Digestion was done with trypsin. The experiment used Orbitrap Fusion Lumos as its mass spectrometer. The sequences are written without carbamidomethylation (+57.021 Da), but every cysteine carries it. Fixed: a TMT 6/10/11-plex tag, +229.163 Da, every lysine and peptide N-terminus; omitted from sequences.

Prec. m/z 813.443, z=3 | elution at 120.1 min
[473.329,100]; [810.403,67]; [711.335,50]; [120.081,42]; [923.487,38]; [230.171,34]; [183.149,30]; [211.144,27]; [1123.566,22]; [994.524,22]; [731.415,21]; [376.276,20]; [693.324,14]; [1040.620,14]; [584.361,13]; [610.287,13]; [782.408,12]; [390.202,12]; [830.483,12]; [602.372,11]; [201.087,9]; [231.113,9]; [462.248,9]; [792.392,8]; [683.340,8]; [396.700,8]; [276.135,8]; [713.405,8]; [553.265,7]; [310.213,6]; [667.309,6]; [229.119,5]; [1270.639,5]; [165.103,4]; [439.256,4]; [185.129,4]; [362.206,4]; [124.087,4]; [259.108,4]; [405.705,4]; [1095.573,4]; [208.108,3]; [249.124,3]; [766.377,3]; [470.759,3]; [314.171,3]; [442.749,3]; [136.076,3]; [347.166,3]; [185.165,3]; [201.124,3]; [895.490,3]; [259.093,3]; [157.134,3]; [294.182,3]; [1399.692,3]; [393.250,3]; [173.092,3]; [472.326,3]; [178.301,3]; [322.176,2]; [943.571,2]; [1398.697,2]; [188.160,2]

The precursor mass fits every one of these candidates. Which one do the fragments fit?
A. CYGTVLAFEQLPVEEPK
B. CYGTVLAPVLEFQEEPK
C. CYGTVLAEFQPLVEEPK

C, which is CYGTVLAEFQPLVEEPK. A count of matched b and y ions gives 15 for A, 11 for B and 17 for C.

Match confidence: very high
Peak identities: {"376.276": "y1", "473.329": "y2", "602.372": "y3", "731.415": "y4", "830.483": "y5", "943.571": "y6", "1040.620": "y7", "390.202": "b1", "553.265": "b2", "610.287": "b3", "711.335": "b4", "810.403": "b5", "923.487": "b6", "994.524": "b7", "1123.566": "b8", "1270.639": "b9", "1398.697": "b10", "584.361": "y3-H2O", "713.405": "y4-H2O", "693.324": "b4-H2O", "792.392": "b5-H2O", "362.206": "a1", "683.340": "a4", "782.408": "a5", "895.490": "a6", "1095.573": "a8", "157.134": "internal LA-CO", "173.092": "internal AE-CO", "183.149": "internal PL-CO", "185.129": "internal LA", "201.087": "internal AE", "201.124": "internal TV", "211.144": "internal PL", "229.119": "internal VE", "259.093": "internal EE", "276.135": "internal FQ", "310.213": "internal PLV", "314.171": "internal LAE", "439.256": "internal PLVE", "120.081": "F immonium", "136.076": "Y immonium", "230.171": "intact tag", "1399.692": "b10 isotope"}